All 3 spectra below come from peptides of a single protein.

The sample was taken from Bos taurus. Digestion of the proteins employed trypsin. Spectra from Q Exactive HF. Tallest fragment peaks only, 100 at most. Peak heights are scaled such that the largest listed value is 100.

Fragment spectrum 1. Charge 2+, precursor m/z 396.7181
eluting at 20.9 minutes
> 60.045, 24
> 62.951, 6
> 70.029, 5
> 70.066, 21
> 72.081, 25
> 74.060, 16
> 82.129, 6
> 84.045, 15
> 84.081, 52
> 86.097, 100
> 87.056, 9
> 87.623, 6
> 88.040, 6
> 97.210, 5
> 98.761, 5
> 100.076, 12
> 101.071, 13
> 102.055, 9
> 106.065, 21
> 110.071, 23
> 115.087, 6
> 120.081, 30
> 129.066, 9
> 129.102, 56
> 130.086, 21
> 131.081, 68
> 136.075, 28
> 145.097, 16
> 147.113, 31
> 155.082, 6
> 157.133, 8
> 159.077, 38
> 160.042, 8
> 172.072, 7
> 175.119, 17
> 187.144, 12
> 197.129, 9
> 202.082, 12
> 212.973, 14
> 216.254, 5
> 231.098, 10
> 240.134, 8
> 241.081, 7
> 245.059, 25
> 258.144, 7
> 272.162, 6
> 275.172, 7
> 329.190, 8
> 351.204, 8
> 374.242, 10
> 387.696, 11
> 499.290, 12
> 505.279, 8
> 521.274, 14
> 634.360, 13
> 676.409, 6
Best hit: SAIM[+15.9949]VQK
Confidence: 99%
Assigned peaks:
147.113 y1
275.172 y2
374.242 y3
521.274 y4
634.360 y5
159.077 b2
272.162 b3
129.102 y1-H2O
130.086 y1-NH3
258.144 y2-NH3
60.045 a1
131.081 a2
72.081 V immonium
84.045 Q-NH3 immonium
84.081 K-NH3 immonium
86.097 L/I immonium
101.071 Q immonium

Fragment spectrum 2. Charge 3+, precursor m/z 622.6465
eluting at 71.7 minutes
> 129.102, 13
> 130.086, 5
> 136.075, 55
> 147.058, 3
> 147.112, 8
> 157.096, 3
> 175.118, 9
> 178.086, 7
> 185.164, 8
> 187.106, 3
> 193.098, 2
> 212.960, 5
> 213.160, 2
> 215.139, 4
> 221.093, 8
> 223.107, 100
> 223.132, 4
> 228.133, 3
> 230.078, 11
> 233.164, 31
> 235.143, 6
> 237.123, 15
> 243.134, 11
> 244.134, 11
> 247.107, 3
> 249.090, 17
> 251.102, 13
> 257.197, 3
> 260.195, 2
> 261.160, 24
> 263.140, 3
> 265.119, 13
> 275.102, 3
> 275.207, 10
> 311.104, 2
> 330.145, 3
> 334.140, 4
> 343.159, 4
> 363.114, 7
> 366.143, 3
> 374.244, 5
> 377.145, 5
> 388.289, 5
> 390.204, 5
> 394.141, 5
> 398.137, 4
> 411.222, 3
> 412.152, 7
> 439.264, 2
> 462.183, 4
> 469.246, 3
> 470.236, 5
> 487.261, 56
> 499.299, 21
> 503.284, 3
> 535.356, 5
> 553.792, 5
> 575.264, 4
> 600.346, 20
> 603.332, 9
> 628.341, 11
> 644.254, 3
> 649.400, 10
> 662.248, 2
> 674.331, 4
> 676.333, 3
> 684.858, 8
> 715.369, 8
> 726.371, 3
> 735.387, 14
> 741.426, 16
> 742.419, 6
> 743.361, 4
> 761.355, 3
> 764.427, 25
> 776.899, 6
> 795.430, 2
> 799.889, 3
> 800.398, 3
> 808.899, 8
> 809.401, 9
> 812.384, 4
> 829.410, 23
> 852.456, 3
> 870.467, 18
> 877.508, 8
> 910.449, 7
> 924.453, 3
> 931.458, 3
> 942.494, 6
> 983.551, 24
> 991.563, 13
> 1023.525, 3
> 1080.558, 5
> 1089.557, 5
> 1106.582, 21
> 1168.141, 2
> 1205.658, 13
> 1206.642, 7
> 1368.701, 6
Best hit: LVC[+71.0371]GMVSYLNDLPSQR
Confidence: 99%
Assigned peaks:
175.118 y1
390.204 y3
487.261 y4
244.134 y4++
600.346 y5
715.369 y6
829.410 y7
942.494 y8
213.160 b2
575.264 b5
674.331 b6
761.355 b7
469.246 y4-H2O
470.236 y4-NH3
812.384 y7-NH3
743.361 b7-H2O
185.164 a2
343.159 internal LND
363.114 internal C[+71.0371]GM
462.183 internal VC[+71.0371]GM
136.075 Y immonium
Apparently also in the isolation window: SYM[+15.9949]TYVDNIDNFLKK/3 at m/z 622.97, with y1 147.112, b2 251.102, y2 275.207, y3 388.289, b3 398.137, y4 535.356, y5 649.400, b5 662.248, y6 764.427, y7 877.508, y9 1106.582, y11 1368.701

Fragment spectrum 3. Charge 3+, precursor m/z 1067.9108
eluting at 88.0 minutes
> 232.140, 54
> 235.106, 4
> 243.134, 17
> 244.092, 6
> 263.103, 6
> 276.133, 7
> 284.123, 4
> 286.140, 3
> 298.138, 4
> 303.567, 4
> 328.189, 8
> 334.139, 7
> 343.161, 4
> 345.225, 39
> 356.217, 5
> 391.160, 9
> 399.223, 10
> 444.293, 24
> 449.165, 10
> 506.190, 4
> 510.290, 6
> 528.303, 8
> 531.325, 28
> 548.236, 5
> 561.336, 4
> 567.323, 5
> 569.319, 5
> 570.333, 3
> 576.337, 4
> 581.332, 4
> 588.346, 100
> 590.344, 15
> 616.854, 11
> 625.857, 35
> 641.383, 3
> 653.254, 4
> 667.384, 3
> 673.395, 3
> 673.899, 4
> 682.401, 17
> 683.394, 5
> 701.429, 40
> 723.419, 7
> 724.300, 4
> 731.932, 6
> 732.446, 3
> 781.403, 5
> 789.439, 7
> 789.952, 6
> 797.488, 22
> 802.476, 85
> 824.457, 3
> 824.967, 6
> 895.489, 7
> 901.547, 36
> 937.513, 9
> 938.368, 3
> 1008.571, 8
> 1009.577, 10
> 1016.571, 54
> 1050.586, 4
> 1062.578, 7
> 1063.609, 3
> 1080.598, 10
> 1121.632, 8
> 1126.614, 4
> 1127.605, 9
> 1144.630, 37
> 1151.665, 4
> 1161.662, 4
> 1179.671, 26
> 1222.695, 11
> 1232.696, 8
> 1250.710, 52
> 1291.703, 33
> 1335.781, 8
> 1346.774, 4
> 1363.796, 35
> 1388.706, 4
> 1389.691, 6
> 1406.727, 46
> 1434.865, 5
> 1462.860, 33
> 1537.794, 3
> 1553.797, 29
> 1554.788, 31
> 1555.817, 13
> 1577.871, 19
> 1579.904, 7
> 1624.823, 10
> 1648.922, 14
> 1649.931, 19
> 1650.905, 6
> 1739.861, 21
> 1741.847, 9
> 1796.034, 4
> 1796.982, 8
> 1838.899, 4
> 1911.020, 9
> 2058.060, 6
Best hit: ELLTAIRPDAVALVDAFDFQDVTLGSVLGR
Confidence: 99%
Assigned peaks:
232.140 y2
345.225 y3
444.293 y4
531.325 y5
588.346 y6
701.429 y7
802.476 y8
901.547 y9
1016.571 y10
1144.630 y11
1291.703 y12
1406.727 y13
1553.797 y14
1624.823 y15
1739.861 y16
243.134 b2
356.217 b3
528.303 b5
641.383 b6
797.488 b7
1009.577 b9
1080.598 b10
1179.671 b11
590.344 b11++
1250.710 b12
625.857 b12++
1363.796 b13
682.401 b13++
1462.860 b14
731.932 b14++
1648.922 b16
824.967 b16++
1911.020 b18
570.333 y6-H2O
1126.614 y11-H2O
1127.605 y11-NH3
1388.706 y13-H2O
1389.691 y13-NH3
510.290 b5-H2O
1161.662 b11-H2O
581.332 b11-H2O++
1232.696 b12-H2O
616.854 b12-H2O++
1346.774 b13-NH3
673.395 b13-H2O++
723.419 b14-NH3++
1434.865 a14
235.106 internal FD-CO
244.092 internal QD
263.103 internal FD
276.133 internal FQ
284.123 internal PDA
286.140 internal DAV
334.139 internal DAF
343.161 internal QDV
391.160 internal DFQ
399.223 internal ALVD
449.165 internal DAFD
506.190 internal DFQD
673.899 b13-H2O++ isotope
1554.788 y14 isotope
1649.931 b16 isotope

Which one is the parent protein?
Peroxisomal acyl-coenzyme A oxidase 1 (ACOX1, Q3SZP5).

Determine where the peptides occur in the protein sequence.
SAIMVQK (67-73), LVCGMVSYLNDLPSQR (447-462), ELLTAIRPDAVALVDAFDFQDVTLGSVLGR (594-623).

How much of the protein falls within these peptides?
They account for 53 of the protein's 660 residues (8%).